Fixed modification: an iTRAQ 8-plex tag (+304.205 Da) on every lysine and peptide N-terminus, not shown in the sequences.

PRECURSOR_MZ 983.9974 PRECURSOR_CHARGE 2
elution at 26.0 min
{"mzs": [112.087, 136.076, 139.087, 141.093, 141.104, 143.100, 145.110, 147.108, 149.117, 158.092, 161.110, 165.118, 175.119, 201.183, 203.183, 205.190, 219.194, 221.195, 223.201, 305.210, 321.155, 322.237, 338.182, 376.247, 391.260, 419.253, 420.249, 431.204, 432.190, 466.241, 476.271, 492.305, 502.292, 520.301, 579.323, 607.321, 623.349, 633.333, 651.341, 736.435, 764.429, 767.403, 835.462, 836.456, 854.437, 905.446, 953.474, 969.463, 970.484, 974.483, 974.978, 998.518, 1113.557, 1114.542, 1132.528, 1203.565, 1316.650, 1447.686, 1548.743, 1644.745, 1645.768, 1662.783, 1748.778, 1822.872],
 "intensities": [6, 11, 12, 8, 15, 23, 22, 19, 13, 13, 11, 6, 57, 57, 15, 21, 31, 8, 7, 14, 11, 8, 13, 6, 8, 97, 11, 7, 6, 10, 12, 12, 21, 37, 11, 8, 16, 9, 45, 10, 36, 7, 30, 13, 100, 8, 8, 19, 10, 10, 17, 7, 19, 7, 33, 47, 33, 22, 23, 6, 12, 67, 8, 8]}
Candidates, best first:
  NTMLAYDSSTLQYR (prob. 0.99)
Bond coverage: 12 of 13
Residues the ladder does not order: S9-T10
Ions assigned: 854.437 y7, 419.253 b1, 175.119 y1, 1203.565 y10, 651.341 b3, 520.301 b2, 764.429 b4, 1132.528 y9, 1316.650 y11, 835.462 b5, 1548.743 y13, 1447.686 y12, 502.292 b2-H2O, 969.463 y8, 1113.557 b7, 974.978 precursor-H2O(2+), 623.349 a3, 305.210 whole tag, 338.182 y2, 158.092 y1-NH3, 492.305 a2, 321.155 y2-NH3, 579.323 y4, 136.076 Y immonium, 736.435 a4, 466.241 y3, 633.333 b3-H2O, 391.260 a1, 767.403 y6, 998.518 b6, 112.087 R-NH3 immonium

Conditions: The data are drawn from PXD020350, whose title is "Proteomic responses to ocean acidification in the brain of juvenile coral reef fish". The analysed material came from Acanthochromis polyacanthus. Experimental condition: material: whole brain; time: juvenile, 5 weeks old; extract: protein, tryptic peptides, SCX fractionated; mixed channels: control and elevated CO2 (short-term, long-term, inter-generational) for sensitive and tolerant parental phenotypes. The protein sample was treated with trypsin for digestion. Spectra were acquired on Q Exactive HF.